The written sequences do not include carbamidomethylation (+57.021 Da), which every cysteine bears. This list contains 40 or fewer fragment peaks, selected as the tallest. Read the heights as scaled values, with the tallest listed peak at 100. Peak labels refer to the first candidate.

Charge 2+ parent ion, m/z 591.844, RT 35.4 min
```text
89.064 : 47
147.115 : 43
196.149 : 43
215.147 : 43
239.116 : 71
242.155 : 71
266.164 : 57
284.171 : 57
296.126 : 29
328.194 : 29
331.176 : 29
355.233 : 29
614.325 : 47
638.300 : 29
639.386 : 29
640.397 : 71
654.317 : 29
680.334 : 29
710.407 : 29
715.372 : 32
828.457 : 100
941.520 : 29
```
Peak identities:
- 147.115: y(1) +K
- 284.171: y(2) +H
- 614.325: y(5) +TQT
- 715.372: y(6) +T
- 828.457: y(7) +I
- 355.233: b(3) +IQI
Best match: IQIITTQTHK (0.99)
Mods: none; Molecular formula: C52H91N15O16; Matched intensity: 32%; Cleavages seen: 5 of 9; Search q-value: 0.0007; Protein match: Bifunctional protein FolD (folD, A0A7K1P0P8); Precursor neutral mass: 1181.673 Da

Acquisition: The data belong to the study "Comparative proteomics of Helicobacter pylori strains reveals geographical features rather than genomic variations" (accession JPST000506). Recorded for this sample: organism: Helicobacter pylori. enzyme=trypsin.